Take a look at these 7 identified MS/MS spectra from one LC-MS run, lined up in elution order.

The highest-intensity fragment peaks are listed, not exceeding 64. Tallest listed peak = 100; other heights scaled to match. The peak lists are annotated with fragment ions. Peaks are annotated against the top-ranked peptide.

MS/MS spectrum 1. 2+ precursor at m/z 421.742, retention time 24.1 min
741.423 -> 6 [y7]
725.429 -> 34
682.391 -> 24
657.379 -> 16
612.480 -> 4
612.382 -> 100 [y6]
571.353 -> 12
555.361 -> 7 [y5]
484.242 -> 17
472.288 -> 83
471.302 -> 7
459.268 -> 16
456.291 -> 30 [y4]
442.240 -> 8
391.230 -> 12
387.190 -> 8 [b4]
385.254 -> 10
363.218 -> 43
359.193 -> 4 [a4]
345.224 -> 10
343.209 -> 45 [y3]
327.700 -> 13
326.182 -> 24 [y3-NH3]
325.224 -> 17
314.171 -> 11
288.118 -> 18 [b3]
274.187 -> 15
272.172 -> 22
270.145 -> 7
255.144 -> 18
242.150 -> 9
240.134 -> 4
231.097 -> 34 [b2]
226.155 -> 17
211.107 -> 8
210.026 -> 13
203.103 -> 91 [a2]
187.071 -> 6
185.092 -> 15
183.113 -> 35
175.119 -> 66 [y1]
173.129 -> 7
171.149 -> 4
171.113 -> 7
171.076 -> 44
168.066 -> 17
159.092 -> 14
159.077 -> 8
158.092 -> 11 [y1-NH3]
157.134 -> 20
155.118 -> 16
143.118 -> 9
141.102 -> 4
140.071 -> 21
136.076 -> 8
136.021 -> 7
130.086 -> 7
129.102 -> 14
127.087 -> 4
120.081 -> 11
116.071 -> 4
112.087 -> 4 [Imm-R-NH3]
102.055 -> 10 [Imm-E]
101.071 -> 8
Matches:
- TEGVIPAR (prob. 0.98)
Molecular formula: C36H63N11O12
Calculated monoisotopic mass: 841.4658 Da
Cleavages seen: 6 of 7

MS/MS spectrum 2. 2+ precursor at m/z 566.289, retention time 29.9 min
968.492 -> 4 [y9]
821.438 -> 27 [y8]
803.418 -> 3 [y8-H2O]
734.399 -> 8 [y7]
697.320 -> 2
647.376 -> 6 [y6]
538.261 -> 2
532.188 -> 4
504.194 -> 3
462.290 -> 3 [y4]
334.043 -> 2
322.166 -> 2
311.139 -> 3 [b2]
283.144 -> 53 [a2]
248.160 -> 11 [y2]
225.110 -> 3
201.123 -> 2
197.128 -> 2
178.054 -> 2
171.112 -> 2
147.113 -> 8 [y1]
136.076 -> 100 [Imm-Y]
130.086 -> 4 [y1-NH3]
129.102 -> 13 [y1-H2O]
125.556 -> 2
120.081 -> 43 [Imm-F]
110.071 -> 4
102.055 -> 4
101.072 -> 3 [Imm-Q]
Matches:
- YFSSGQTITK (prob. 0.99)
Molecular formula: C51H78N12O17
Calculated monoisotopic mass: 1130.5608 Da
Cleavages seen: 7 of 9

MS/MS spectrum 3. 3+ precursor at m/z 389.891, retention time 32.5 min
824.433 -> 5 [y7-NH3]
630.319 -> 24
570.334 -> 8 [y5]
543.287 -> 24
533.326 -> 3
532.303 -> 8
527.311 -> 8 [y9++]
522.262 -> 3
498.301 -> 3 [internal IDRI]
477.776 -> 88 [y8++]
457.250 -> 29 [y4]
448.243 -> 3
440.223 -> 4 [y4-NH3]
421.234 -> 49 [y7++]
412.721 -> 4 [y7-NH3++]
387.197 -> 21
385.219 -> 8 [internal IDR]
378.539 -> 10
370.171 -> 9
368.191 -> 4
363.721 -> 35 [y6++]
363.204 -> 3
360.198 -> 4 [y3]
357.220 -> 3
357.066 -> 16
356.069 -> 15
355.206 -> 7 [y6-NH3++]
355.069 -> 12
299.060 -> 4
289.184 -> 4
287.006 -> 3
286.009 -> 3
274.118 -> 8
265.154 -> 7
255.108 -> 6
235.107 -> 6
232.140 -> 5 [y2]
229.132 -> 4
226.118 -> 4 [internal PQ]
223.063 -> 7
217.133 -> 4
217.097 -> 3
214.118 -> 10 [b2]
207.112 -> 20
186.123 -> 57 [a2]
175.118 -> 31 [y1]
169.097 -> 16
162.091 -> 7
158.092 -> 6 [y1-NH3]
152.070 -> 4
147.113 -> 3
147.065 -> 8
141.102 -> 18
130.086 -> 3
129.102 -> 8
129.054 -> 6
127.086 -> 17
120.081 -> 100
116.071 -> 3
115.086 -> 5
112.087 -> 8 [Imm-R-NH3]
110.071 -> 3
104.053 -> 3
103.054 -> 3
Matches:
- NVIDRIPQGR (prob. 0.99)
Molecular formula: C49H86N18O15
Calculated monoisotopic mass: 1166.6520 Da
Cleavages seen: 9 of 9

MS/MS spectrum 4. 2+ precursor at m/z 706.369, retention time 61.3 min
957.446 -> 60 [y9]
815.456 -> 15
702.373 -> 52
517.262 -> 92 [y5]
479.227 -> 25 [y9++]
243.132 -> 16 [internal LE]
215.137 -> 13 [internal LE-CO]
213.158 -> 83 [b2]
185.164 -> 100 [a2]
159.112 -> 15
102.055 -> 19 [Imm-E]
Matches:
- IVLEPDDIPESGK (prob. 0.90)
Molecular formula: C62H102N14O23
Calculated monoisotopic mass: 1410.7242 Da
Cleavages seen: 3 of 12

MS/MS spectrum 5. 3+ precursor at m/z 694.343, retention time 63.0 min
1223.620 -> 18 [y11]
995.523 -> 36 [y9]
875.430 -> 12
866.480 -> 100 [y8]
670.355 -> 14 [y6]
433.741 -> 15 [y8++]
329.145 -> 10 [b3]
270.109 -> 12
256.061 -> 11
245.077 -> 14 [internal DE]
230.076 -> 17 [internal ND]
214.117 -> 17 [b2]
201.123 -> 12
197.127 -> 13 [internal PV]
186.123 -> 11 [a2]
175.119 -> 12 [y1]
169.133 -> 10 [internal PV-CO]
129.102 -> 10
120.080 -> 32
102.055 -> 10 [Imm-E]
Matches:
- VNDTADEIDLEPVSHSALR (prob. 0.90)
Molecular formula: C87H141N25O34
Calculated monoisotopic mass: 2080.0073 Da
Cleavages seen: 7 of 18

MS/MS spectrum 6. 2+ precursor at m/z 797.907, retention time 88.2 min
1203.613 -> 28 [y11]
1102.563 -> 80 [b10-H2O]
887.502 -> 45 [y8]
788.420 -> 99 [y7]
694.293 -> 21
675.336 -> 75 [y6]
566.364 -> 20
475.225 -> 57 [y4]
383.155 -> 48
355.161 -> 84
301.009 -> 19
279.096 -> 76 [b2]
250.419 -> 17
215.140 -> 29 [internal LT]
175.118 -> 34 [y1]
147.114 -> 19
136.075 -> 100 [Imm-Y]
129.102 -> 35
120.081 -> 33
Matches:
- YDLTNTVLSLGQDR (prob. 0.99)
Molecular formula: C68H111N19O25
Calculated monoisotopic mass: 1593.7999 Da
Cleavages seen: 7 of 13

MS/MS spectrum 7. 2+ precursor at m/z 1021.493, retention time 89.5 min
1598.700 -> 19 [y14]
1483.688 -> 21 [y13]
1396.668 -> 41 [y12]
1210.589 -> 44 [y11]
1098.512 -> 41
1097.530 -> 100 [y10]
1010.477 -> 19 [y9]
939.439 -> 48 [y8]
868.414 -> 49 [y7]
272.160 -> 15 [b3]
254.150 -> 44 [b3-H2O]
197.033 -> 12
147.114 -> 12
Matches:
- ASLATDSWLSAASFQETTR (prob. 0.90)
Molecular formula: C88H136N24O32
Calculated monoisotopic mass: 2040.9752 Da
Cleavages seen: 9 of 18

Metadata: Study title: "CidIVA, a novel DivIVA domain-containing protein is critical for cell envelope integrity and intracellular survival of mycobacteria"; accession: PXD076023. Conditions of this sample: organism: Mycobacterium smegmatis; material: cell lysate immunoprecipitate; treatment: anti-FLAG pull-down; time: 12 h growth. The peptides come from proteins digested with trypsin. MS/MS on orbitrap, fragmentation by HCD.